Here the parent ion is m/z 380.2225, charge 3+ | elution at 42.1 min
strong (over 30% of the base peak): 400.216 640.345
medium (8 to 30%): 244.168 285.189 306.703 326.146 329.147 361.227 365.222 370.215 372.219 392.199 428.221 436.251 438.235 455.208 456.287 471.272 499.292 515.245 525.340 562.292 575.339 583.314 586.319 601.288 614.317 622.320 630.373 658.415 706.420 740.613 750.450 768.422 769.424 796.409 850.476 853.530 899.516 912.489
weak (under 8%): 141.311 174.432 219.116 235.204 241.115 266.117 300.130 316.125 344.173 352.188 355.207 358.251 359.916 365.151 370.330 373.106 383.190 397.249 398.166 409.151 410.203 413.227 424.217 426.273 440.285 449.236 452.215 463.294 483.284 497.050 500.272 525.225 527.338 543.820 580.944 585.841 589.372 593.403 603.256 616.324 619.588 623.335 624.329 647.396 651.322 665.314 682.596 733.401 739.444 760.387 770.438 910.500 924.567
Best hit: VKGDVDVS[-18.0106]LPK
Match confidence: strong
Elemental formula: C51H87N13O16
Taxon: Homo sapiens
Measured neutral mass: 1137.646 Da
Residues the ladder does not order: V1-G3, S8-L9, P10-K11
Peak identities:
ion	m/z
b4	400.216
b5	499.292
y2	244.168
y5	525.340
y7^2+	370.215
b3	285.189
b6	614.317
a6	586.319
y6-NH3	623.335
y7	739.444
b4-NH3	383.190
y4	426.273

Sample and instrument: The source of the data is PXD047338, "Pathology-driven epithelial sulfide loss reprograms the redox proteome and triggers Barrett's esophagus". organism=Homo sapiens. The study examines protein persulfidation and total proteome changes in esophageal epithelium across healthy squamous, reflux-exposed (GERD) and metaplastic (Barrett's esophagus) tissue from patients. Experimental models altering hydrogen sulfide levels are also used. Recorded for this sample: material: esophageal biopsy. The peptides come from proteins digested with trypsin. Tandem mass spectra were obtained on timsTOF Pro 2.